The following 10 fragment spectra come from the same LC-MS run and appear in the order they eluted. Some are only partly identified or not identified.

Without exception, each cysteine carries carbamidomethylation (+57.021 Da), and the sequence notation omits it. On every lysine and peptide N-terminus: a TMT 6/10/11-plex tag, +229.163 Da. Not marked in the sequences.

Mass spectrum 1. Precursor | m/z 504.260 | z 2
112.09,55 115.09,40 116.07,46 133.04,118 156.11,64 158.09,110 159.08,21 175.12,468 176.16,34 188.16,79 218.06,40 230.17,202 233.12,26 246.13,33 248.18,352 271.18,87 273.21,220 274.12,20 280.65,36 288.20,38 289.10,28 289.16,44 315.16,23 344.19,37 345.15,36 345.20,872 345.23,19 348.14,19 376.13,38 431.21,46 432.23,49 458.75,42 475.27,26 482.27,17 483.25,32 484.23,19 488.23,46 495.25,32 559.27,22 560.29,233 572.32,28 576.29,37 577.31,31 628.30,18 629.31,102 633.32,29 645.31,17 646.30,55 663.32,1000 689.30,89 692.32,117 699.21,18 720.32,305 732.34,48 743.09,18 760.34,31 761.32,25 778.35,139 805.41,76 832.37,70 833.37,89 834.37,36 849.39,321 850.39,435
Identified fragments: 175.12 y(1), 576.29 y(5), 663.32 y(6), 345.20 b(1), 432.23 b(2), 560.29 b(3), 158.09 y(1)-NH3, 431.21 y(4)-NH3, 559.27 y(5)-NH3, 645.31 y(6)-H2O, 646.30 y(6)-NH3, 495.25 prec-H2O²⁺, 274.12 int. AAM, 112.09 imm R-NH3, 230.17 tag ion
Top candidate: DSQAAMR 40%

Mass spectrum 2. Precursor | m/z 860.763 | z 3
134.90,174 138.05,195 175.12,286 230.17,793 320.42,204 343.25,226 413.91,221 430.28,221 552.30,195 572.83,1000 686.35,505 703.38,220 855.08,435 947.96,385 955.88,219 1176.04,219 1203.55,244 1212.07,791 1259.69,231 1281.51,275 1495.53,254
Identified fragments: 175.12 y(1), 686.35 y(6), 572.83 y(8)²⁺, 1259.69 y(9), 343.25 b(1), 430.28 b(2), 703.38 b(5), 947.96 b(13)²⁺, 855.08 prec-NH3³⁺, 230.17 tag ion
Top candidate: LSSGEESNQCDTKPSQQAR 90%

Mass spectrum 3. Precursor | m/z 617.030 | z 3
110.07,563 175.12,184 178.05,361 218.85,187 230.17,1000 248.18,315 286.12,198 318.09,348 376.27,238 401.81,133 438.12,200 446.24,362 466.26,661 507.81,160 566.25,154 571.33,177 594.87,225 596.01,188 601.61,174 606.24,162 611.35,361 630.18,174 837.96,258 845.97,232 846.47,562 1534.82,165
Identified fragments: none made
Top candidate: no reliable match

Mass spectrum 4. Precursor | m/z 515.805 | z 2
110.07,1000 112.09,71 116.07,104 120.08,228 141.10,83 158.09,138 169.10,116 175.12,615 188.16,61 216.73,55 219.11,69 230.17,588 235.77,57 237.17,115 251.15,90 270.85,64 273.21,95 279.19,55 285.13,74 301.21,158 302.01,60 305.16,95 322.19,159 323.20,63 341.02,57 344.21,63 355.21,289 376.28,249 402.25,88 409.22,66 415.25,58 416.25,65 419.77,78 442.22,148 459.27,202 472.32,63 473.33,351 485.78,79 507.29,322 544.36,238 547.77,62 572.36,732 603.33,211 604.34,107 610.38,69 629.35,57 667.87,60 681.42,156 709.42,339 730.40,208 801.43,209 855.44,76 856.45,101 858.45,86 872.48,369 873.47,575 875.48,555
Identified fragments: 175.12 y(1), 322.19 y(2), 629.35 y(5), 730.40 y(6), 301.21 b(1), 402.25 b(2), 459.27 b(3), 572.36 b(4), 709.42 b(5), 355.21 b(5)²⁺, 158.09 y(1)-NH3, 305.16 y(2)-NH3, 442.22 y(3)-NH3, 273.21 a(1), 544.36 a(4), 681.42 a(5), 507.29 prec-NH3²⁺, 251.15 int. LH, 285.13 int. HF, 409.22 int. TGLH, 110.07 imm H, 112.09 imm R-NH3, 120.08 imm F, 230.17 tag ion
Top candidate: ATGLHFR 85%

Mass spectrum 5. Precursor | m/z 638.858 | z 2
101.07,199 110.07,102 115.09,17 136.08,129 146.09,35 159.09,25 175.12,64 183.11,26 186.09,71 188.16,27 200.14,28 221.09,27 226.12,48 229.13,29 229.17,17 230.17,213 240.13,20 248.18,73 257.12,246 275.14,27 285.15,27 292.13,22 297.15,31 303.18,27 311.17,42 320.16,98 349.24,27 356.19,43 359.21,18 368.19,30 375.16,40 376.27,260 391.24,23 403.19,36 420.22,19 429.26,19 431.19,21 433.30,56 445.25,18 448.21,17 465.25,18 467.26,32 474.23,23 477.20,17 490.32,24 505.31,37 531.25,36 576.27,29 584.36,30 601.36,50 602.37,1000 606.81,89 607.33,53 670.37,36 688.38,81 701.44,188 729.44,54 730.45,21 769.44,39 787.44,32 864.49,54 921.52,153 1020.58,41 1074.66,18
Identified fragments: none made
Top candidate: no peptide assigned

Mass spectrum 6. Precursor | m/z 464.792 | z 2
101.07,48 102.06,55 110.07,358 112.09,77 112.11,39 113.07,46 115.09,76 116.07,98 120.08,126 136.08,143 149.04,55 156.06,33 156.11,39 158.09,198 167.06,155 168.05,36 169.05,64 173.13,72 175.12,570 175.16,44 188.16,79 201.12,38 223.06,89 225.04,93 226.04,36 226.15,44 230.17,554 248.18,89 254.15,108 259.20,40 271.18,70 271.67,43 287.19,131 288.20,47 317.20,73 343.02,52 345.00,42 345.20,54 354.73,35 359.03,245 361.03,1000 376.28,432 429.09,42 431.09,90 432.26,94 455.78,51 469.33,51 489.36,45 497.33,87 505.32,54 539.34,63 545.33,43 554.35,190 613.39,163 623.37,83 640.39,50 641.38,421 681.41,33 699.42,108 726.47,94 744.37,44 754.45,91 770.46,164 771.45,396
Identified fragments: 175.12 y(1), 288.20 y(2), 432.26 y(4), 545.33 y(5), 287.19 b(1), 497.33 b(3), 554.35 b(4), 641.38 b(5), 158.09 y(1)-NH3, 271.18 y(2)-NH3, 623.37 b(5)-H2O, 259.20 a(1), 469.33 a(3), 613.39 a(5), 455.78 prec-H2O²⁺, 112.09 imm R-NH3, 230.17 tag ion
Top candidate: GPLGSIR 85%

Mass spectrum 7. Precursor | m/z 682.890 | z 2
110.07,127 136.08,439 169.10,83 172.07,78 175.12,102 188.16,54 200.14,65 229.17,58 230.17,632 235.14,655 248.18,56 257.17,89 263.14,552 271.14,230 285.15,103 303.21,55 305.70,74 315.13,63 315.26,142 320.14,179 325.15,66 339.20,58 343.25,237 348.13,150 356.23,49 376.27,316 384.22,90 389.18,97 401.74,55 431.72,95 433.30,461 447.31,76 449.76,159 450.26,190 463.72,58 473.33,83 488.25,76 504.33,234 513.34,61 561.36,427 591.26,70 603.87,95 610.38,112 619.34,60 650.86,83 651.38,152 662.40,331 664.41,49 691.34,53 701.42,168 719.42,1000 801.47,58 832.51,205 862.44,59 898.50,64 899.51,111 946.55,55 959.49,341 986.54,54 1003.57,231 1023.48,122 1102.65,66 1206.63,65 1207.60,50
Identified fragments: none made
Top candidate: unidentified

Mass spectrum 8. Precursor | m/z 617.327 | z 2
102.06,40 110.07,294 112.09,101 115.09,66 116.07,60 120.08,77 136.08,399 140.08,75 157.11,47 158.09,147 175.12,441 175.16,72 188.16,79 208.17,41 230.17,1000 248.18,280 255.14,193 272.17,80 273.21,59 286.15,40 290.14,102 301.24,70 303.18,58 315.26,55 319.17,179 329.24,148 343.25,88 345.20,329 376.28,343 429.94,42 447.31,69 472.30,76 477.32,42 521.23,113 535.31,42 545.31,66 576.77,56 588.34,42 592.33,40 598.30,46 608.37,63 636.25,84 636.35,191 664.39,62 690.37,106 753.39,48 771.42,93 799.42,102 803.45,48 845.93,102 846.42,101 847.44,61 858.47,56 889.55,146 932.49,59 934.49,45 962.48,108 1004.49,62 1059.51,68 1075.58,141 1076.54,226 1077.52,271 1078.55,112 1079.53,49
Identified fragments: 175.12 y(1), 272.17 y(2), 598.30 y(4), 846.42 y(6), 535.31 b(3), 636.35 b(4), 799.42 b(5), 962.48 b(6), 157.11 y(1)-H2O, 158.09 y(1)-NH3, 255.14 y(2)-NH3, 771.42 a(5), 934.49 a(6), 112.09 imm R-NH3, 120.08 imm F, 136.08 imm Y, 230.17 tag ion
Top candidate: GTFTYYPR 80%

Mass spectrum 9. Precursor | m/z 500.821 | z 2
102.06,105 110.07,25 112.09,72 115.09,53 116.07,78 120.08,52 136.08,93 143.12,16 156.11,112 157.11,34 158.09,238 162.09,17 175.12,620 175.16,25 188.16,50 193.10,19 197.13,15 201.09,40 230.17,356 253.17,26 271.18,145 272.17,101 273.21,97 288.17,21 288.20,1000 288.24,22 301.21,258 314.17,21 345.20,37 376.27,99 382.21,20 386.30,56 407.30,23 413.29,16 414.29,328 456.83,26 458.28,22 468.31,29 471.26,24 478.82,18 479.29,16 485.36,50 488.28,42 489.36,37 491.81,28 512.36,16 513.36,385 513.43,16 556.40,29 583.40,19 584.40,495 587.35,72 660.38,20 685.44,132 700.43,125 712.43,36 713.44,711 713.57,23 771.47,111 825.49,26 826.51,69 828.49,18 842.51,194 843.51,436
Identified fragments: 175.12 y(1), 288.20 y(2), 488.28 y(4), 587.35 y(5), 700.43 y(6), 301.21 b(1), 414.29 b(2), 513.36 b(3), 584.40 b(4), 713.44 b(5), 157.11 y(1)-H2O, 158.09 y(1)-NH3, 271.18 y(2)-NH3, 471.26 y(4)-NH3, 273.21 a(1), 386.30 a(2), 485.36 a(3), 556.40 a(4), 685.44 a(5), 491.81 prec-H2O²⁺, 201.09 int. AE, 314.17 int. AEL, 102.06 imm E, 112.09 imm R-NH3, 230.17 tag ion
Top candidate: ALVAELR 90%

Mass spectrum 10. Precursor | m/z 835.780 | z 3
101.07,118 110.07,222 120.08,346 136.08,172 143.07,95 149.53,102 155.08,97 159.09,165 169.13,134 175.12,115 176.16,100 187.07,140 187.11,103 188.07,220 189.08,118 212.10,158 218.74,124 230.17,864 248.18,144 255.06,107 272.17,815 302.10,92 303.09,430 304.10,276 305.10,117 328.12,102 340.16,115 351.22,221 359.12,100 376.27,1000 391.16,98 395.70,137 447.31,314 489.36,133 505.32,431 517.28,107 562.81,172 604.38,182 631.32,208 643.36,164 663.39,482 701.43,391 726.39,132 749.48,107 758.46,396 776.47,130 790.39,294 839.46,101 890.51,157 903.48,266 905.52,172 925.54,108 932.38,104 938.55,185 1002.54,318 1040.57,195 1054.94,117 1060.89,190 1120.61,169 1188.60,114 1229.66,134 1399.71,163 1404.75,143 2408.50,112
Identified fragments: none made
Top candidate: unassigned

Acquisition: The sample is from Gallus gallus. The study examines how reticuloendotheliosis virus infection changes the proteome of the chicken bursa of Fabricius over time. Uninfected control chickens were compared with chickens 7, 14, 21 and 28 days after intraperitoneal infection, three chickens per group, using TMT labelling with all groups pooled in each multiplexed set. Bursa ground in liquid nitrogen, TCA/acetone precipitation, SDS lysis, trypsin digestion, TMT labelling and pooling, high-pH reversed-phase fractionation into 6 fractions; nanoLC (EASY-nLC 1000) Q Exactive Plus DDA. The digestion used trypsin. Instrument: Q Exactive Plus; fragmentation: HCD.